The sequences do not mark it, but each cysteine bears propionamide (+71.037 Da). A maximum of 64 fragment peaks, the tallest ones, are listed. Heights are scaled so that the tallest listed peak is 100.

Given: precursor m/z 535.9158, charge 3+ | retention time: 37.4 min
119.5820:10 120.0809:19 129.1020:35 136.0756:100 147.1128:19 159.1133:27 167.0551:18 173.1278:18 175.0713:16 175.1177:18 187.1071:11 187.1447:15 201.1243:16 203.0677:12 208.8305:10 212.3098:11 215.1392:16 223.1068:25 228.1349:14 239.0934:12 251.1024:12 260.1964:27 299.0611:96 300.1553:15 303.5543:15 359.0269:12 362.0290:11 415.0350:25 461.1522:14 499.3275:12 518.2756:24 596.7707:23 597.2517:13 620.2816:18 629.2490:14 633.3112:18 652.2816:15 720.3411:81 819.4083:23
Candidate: YSGTYGASVSDEELK, probability 99%
Elemental formula: C69H104N16O28; Theoretical neutral mass: 1604.7206 Da; Precursor error: +3.1 ppm; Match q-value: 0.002; Organism: Bos taurus; Observed mass: 1604.726 Da; Stretches of unproven order: Y1-S2, G3-S8, D11-E13
Peak labels: 147.11 y1+, 260.20 y2+, 633.31 y5+, 720.34 y6+, 819.41 y7+, 251.10 b2+, 129.10 y1-H2O+, 223.11 a2+, 461.15 internal SDEE, 136.08 imm Y

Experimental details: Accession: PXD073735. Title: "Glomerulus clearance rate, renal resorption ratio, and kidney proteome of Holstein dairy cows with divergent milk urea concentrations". Organism(s): Bos taurus. Conditions of this sample: strain: German Holstein; material: kidney cortex and medulla; medium: total mixed ration, 15% crude protein. Digestion enzyme: trypsin. Measured on Q Exactive HF.